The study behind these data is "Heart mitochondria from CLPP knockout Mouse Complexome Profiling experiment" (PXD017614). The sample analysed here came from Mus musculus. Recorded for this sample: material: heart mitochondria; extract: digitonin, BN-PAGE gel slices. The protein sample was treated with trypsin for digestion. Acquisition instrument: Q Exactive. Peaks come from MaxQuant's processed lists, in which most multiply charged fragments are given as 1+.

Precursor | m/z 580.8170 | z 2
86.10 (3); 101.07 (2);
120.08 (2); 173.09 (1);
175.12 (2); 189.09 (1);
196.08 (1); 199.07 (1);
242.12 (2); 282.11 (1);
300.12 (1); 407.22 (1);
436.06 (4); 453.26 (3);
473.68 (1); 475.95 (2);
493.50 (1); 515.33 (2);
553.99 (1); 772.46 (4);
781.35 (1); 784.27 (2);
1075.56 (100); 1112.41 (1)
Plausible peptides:
* DTTASAVAVGLR - 0.90
Modified residues: none
Molecular formula: C48H85N15O18
Error: -0.2 ppm
Share of listed intensity explained: 10%
Backbone bonds with an ion: 3 of 11
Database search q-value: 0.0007
Measured neutral mass: 1159.619 Da
Stretches of unproven order: D1-A4, S5-V7, A8-L11
Ions assigned:
- imm. L/I, 86.10
- y1, 175.12
- a2, 189.09
- b2-H2O, 199.07
- b3-H2O, 300.12
- y5, 515.33
- y8, 772.46